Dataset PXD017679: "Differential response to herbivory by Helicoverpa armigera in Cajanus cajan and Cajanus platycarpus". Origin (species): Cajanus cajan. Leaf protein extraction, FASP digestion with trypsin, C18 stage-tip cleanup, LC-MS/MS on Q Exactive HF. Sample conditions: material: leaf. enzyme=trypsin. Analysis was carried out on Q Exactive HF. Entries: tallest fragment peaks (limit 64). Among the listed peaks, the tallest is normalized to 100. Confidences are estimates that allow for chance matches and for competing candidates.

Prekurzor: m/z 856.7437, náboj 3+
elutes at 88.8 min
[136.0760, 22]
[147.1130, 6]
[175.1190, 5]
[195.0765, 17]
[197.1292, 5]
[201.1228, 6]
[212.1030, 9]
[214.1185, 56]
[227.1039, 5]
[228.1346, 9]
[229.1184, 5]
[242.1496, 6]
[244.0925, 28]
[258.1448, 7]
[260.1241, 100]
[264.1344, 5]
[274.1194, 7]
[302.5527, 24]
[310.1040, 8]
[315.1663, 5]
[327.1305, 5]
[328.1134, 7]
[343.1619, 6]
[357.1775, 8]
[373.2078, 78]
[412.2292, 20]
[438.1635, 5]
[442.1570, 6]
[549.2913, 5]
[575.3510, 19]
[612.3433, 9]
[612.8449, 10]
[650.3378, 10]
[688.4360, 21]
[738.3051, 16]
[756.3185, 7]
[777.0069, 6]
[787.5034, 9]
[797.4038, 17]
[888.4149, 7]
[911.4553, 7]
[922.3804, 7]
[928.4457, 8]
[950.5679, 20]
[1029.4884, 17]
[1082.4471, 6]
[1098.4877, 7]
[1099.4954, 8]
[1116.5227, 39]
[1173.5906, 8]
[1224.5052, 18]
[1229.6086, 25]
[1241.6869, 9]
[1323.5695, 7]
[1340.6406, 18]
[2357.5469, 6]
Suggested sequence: NPDDGGSIVQDLQISTMFTHHQK - very high
Formula: C109H170N32O38S; Matched intensity: 33%; Cleavages seen: 13 of 22; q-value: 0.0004; Observed mass: 2567.209 Da
Matched peaks: [(147.11, "y1"), (195.08, "b2-NH3"), (212.10, "b2"), (258.14, "y2-NH3"), (310.10, "b3-NH3"), (315.17, "internal GGSI"), (327.13, "b3"), (328.11, "internal PDD"), (343.16, "internal VQD"), (357.18, "internal QDL"), (412.23, "y3"), (442.16, "b4"), (549.29, "y4"), (650.34, "y5"), (738.31, "b8-H2O"), (756.32, "b8"), (797.40, "y6"), (928.45, "y7"), (1029.49, "y8"), (1099.50, "y9-NH3"), (1116.52, "y9"), (1229.61, "y10"), (1340.64, "y11-NH3")]